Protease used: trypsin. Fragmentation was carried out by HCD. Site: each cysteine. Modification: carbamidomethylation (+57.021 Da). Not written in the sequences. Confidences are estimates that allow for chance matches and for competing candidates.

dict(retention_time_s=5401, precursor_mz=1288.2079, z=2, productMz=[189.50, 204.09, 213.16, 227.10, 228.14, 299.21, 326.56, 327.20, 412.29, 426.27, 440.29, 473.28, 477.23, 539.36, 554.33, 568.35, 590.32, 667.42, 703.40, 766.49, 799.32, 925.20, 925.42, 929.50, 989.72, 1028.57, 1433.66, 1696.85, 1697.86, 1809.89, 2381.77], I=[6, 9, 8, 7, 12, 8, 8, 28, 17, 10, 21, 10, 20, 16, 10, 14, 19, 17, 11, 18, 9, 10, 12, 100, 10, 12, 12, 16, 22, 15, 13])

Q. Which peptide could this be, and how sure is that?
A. IVGGIVQVITYQEFVPELIGDASK (prob. 0.99)

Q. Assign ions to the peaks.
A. 929.50 y9, 327.20 b4, 1697.86 y15 13C, 440.29 b5, 477.23 y5, 590.32 y6, 766.49 b8, 412.29 a5, 667.42 b7, 1696.85 y15, 539.36 b6, 1028.57 y10, 228.14 internal-VQ, 703.40 y7, 299.21 a4, 213.16 b2, 227.10 internal-PE

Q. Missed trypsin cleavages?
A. It has none.